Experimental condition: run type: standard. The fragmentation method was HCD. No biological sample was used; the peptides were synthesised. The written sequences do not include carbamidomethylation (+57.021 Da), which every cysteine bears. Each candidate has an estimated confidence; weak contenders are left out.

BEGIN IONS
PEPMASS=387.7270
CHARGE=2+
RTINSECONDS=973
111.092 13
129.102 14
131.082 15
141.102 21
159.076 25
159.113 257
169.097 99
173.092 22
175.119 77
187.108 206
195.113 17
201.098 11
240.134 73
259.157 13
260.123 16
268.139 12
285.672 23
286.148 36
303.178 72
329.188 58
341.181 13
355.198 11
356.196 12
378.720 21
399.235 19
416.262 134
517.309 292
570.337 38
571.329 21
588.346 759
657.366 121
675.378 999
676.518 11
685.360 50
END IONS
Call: VSATIQR [secure]
PTMs: none
Monoisotopic mass: 773.4396 Da
Precursor mass error: -0.1 ppm
Explained intensity: 95%
Bond coverage: 6 of 6
Precursor neutral mass: 773.439 Da
Stretches of unproven order: none
Annotated peaks: 675.378 [y6+], 588.346 [y5+], 517.309 [y4+], 159.113 [a2+], 187.108 [b2+], 416.262 [y3+], 657.366 [y6-H2O+], 169.097 [b2-H2O+], 175.119 [y1+], 240.134 [b3-H2O+], 303.178 [y2+], 329.188 [y6-H2O++], 570.337 [y5-H2O+], 286.148 [y2-NH3+], 159.076 [int(SA)], 285.672 [y5-H2O++], 173.092 [int(AT)], 378.720 [p-H2O++], 399.235 [y3-NH3+], 260.123 [int(SAT)], 131.082 [int(SA-CO)], 341.181 [b4-H2O+], 259.157 [y4++]